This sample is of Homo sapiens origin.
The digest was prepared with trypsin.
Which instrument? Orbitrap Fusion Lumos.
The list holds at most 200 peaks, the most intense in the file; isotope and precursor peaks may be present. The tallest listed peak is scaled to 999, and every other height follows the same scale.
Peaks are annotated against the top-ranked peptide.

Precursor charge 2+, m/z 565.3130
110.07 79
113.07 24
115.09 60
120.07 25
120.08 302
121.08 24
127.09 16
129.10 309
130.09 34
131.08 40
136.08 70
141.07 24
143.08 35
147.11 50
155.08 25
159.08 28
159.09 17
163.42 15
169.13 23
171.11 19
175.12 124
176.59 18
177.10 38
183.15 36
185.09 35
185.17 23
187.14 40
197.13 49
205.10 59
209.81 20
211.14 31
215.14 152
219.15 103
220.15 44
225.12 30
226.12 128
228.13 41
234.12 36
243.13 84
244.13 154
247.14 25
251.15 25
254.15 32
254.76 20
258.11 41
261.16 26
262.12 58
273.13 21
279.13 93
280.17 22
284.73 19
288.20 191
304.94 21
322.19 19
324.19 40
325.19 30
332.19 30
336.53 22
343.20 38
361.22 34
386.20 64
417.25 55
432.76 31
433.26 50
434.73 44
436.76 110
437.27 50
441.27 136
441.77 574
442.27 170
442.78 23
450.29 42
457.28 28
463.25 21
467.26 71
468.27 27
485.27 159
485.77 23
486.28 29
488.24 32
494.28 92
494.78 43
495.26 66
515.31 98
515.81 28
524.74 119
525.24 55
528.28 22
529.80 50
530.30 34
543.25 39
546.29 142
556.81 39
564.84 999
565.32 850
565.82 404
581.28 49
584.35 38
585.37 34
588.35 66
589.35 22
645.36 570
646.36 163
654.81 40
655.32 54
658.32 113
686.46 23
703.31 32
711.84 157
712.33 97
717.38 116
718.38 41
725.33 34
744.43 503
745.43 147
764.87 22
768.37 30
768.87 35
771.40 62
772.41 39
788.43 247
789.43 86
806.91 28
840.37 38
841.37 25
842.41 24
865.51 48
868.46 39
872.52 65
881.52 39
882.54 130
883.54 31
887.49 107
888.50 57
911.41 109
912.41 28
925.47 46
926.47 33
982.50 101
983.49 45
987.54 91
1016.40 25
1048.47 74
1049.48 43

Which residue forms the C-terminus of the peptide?
The residue is arginine (R).

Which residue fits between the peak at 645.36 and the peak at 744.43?
A gap of 99.07 fits valine (V), residue mass 99.07.

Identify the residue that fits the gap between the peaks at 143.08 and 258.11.
The distance between the peaks is 115.03, which fits the residue mass of aspartate (D), 115.03.

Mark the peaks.
  115.09 a2
  143.08 b2
  175.12 y1
  258.11 b3
  288.20 y2
  343.20 internal-DKV
  386.20 b4
  417.25 y3
  436.76 y7 2+
  437.27 y7 2+ 13C
  467.26 b5-H2O
  468.27 b5-H2O 13C
  485.27 b5
  486.28 b5 13C
  494.28 y8 2+
  494.78 y8 2+ 13C
  528.28 y4-H2O
  529.80 y9 2+
  530.30 y9 2+ 13C
  546.29 y4
  556.81 precursor-NH3 2+
  584.35 b6
  645.36 y5
  646.36 y5 13C
  744.43 y6
  745.43 y6 13C
  872.52 y7
  987.54 y8

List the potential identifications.
AADKVVEEIR
P(correct): 99%

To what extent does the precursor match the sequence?
m/z calculated: 565.3142. Resulting error: -2.2 ppm.

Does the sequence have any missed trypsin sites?
1: after K4.